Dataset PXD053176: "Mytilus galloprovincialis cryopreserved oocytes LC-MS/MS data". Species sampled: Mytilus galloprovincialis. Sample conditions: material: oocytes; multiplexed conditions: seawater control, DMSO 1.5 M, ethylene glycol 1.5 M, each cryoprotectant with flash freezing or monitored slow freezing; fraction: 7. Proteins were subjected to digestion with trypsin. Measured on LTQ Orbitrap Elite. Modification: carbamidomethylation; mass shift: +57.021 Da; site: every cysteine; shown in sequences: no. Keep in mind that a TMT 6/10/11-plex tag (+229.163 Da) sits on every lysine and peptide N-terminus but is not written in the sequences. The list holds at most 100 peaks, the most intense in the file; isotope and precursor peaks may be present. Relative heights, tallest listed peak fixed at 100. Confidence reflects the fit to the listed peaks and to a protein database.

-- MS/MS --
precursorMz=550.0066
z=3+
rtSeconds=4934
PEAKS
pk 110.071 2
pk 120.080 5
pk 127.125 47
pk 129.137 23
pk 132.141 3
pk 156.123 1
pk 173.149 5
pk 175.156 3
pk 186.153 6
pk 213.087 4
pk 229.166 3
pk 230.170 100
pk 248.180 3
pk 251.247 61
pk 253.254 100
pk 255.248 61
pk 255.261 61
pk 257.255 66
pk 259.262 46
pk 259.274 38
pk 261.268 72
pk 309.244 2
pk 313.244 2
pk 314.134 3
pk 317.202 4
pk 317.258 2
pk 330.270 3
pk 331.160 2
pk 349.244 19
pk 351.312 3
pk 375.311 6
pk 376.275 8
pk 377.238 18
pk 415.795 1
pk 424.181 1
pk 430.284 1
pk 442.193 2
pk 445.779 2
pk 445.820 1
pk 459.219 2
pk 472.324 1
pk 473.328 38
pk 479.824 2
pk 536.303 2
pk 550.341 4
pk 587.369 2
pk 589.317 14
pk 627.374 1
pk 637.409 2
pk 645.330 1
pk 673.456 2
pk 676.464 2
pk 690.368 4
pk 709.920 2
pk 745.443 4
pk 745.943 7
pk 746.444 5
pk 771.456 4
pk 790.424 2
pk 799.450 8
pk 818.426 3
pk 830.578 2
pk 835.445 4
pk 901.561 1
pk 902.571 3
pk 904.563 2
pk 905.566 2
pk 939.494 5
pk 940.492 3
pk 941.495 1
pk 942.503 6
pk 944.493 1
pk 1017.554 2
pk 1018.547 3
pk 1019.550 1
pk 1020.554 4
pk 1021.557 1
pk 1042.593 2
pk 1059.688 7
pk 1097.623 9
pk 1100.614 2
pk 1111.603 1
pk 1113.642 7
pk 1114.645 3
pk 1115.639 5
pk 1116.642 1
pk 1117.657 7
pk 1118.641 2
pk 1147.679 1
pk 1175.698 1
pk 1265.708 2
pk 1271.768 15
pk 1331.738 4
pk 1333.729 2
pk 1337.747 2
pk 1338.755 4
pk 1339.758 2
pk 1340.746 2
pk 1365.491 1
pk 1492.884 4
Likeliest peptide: FPDTQKPK (very likely)
Molecular formula: C68[13C]12H129N14[15N]3O19; Explained intensity: 30%; From protein: Nucleolin (MGAL_10B047439, A0A8B6EPX2); Protein positions: 454-461; Organism: Mytilus galloprovincialis; Precursor neutral mass: 1646.998 Da; Order not fixed by the main ion series: P2-D3
Interpreted peaks: Imm-F 120.08, tag reporter 127.13, tag reporter 129.14, intact tag 230.17, a1 349.24, y1 376.28, b1 377.24, y3(2+) 415.80, y2 473.33, y4(2+) 479.82, b3 589.32, b4 690.37, a5 790.42, b5 818.43, y3 830.58, y5 1059.69, y7 1271.77